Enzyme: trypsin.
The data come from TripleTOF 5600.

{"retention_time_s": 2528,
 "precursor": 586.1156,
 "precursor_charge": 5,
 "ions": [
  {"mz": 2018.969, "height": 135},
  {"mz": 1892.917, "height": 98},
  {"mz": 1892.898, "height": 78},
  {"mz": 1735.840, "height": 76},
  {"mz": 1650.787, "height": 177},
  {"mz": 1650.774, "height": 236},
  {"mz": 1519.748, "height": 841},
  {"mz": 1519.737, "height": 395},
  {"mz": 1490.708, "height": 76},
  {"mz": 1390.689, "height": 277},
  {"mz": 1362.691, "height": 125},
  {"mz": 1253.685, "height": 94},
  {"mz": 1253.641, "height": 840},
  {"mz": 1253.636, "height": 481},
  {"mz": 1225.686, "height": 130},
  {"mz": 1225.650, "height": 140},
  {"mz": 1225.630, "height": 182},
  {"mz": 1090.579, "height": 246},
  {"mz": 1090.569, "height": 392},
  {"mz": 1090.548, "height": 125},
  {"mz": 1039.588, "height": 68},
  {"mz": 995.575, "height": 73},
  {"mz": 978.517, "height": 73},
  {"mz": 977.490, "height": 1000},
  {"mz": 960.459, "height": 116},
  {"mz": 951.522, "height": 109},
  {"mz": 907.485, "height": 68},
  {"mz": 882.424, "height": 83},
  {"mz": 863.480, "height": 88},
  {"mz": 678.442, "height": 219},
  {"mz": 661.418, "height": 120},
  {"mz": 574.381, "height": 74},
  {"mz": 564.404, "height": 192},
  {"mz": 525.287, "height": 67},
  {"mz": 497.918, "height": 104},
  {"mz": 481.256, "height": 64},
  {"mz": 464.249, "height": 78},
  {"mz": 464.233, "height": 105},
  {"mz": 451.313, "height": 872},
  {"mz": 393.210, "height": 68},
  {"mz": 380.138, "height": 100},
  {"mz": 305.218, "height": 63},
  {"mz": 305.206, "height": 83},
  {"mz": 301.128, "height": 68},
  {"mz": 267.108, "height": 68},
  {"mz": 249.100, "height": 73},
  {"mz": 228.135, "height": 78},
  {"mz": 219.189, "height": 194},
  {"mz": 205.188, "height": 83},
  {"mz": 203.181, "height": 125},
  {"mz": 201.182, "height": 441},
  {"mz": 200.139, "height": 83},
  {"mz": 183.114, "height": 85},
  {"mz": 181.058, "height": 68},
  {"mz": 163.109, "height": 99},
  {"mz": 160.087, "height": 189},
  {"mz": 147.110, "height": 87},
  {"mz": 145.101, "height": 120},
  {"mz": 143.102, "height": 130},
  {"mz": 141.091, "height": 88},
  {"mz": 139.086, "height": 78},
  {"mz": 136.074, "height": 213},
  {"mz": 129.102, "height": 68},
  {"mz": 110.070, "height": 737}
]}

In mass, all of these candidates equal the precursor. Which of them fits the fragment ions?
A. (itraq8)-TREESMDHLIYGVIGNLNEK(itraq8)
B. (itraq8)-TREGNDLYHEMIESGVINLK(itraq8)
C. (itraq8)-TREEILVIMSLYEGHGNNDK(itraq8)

B
Count of matched b and y ions: 2 for A, 12 for B and 1 for C.

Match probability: 0.99
Fragment annotation: 451.313 y1, 564.404 y2, 678.442 y3, 977.490 b6, 1090.579 b7, 1253.641 b8, 1390.689 b9, 464.233 b9 3+, 1519.748 b10, 1650.787 b11, 882.424 b12 2+, 1892.917 b13, 661.418 y3-NH3, 960.459 b6-NH3, 2018.969 b15-H2O, 1225.650 a8, 200.139 IN-CO internal, 228.135 IN internal, 249.100 HE-H2O internal, 267.108 HE internal, 301.128 YH internal, 110.070 Imm-H, 136.074 Imm-Y